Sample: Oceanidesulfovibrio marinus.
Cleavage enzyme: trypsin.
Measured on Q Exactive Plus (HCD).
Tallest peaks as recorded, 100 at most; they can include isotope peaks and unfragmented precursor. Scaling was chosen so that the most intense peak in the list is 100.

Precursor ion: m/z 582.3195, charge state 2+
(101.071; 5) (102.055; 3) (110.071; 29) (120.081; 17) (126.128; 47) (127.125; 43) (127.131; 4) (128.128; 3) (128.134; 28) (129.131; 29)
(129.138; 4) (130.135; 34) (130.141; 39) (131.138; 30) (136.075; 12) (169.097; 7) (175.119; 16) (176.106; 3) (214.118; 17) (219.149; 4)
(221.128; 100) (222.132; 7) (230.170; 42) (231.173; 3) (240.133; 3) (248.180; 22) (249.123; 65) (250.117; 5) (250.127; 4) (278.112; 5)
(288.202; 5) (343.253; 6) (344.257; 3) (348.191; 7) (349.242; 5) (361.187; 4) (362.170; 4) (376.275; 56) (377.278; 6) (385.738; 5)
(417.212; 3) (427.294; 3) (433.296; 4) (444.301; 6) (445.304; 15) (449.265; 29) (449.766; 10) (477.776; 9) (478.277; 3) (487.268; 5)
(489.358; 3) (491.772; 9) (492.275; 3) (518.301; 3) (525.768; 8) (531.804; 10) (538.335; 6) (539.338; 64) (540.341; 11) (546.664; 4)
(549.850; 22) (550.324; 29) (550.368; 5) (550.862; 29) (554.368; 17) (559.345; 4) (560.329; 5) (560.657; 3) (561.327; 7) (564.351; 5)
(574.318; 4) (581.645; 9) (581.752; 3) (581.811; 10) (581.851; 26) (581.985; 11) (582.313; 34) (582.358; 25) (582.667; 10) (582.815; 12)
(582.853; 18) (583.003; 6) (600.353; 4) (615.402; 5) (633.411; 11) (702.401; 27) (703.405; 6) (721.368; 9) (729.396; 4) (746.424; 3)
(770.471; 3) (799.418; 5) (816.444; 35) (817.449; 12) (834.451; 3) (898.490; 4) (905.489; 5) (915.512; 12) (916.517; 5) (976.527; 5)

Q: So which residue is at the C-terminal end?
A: Lysine, written K.

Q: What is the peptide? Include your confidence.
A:
* TFVNYYK[+229.1629] (confidence 99%)

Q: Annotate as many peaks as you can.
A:
376.275  y1
539.338  y2
702.401  y3
816.444  y4
915.512  y5
249.123  b2
348.191  b3
799.418  y4-17
898.490  y5-17
221.128  a2
214.118  internal VN
250.117  internal NY-28
278.112  internal NY
361.187  internal FVN
120.081  immonium F
136.075  immonium Y
230.170  cleaved tag
126.128  reporter
127.125  reporter
127.131  reporter
128.128  reporter
128.134  reporter
129.131  reporter
129.138  reporter
130.135  reporter
130.141  reporter
131.138  reporter
222.132  a2 isotope
231.173  cleaved tag isotope
250.127  b2 isotope
377.278  y1 isotope
540.341  y2 isotope
703.405  y3 isotope
817.449  y4 isotope
916.517  y5 isotope